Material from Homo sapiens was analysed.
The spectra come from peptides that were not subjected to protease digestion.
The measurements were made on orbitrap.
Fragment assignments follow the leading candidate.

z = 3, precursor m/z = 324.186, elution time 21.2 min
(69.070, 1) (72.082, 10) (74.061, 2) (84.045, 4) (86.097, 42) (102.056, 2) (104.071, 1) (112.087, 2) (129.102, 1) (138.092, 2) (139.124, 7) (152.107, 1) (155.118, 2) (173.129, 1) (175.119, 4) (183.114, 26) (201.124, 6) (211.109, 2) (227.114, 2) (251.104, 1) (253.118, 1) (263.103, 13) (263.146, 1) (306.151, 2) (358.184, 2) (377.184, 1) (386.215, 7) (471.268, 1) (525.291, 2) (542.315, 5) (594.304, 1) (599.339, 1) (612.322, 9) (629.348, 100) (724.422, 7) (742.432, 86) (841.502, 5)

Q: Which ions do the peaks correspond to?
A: 175.12: y1, 386.22: y4, 542.32: y5, 629.35: y6, 742.43: y7, 841.50: y8, 525.29: y5-NH3, 263.15: y5-NH3²⁺, 612.32: y6-NH3, 724.42: y7-H2O, 211.11: b2-H2O, 102.06: a1, 201.12: a2, 358.18: internal SRGG, 72.08: imm V, 84.05: imm E-H2O, 86.10: imm L/I, 112.09: imm R-NH3

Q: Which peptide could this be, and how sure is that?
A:
* EVISRGGPR, probability 99%

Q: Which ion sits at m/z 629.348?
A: The annotation at m/z 629.348 is y6, which stands for the last 6 residues (SRGGPR), charge 1+.

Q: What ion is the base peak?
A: The peak at m/z 629.348 belongs to y6, i.e. the last 6 residues (SRGGPR), charge 1+.